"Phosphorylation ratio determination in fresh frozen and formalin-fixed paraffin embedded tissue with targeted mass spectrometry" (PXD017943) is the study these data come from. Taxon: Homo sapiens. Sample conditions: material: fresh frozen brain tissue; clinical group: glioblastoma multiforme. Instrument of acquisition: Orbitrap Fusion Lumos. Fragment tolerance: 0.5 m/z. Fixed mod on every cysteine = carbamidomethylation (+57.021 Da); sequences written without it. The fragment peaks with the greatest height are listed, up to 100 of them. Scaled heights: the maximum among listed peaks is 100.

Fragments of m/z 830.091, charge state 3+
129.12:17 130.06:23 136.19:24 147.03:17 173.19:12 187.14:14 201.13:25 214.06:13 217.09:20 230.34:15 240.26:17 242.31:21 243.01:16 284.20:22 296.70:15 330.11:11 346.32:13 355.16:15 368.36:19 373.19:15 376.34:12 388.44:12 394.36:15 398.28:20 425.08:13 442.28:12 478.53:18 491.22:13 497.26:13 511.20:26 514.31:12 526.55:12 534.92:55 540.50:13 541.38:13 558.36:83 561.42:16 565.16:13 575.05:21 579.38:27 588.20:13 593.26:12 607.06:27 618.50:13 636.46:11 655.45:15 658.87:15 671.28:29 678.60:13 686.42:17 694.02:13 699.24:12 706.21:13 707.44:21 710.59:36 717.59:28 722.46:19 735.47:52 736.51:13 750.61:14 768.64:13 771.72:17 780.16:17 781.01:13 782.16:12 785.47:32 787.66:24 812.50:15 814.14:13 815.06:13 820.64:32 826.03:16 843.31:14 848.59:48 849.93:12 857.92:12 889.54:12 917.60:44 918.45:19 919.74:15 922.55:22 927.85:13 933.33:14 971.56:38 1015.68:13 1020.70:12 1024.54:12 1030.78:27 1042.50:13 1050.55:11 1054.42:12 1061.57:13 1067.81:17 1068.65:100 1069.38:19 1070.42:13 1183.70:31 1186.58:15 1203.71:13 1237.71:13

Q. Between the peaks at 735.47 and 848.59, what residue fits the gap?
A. With a residue mass of 113.08, leucine or isoleucine (L/I) matches the gap of 113.12.

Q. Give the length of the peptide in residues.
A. 21 residues.

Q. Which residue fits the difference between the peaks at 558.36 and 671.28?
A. Spacing 112.92 -> leucine or isoleucine (L/I), residue mass 113.08.

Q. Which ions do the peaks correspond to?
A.
129.12,y1-H2O+
147.03,y1+
214.06,b2+
368.36,b6++
534.92,y9++
558.36,y5+
671.28,y6+
710.59,b13-H3PO4++
735.47,b6+
736.51,b6+ iso1
785.47,y7+
848.59,b7+
971.56,y8+
1068.65,y9+
1183.70,y10+

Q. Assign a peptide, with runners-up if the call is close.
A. GRS[+79.9663]LIQISIQEDPWNLPNSIK (90%); GRSLIQIS[+79.9663]IQEDPWNLPNSIK (5%)

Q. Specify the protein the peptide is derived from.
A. Phosphatidylinositol 3,4,5-trisphosphate-dependent Rac exchanger 1 protein (PREX1, Q8TCU6), residues 1270 to 1290.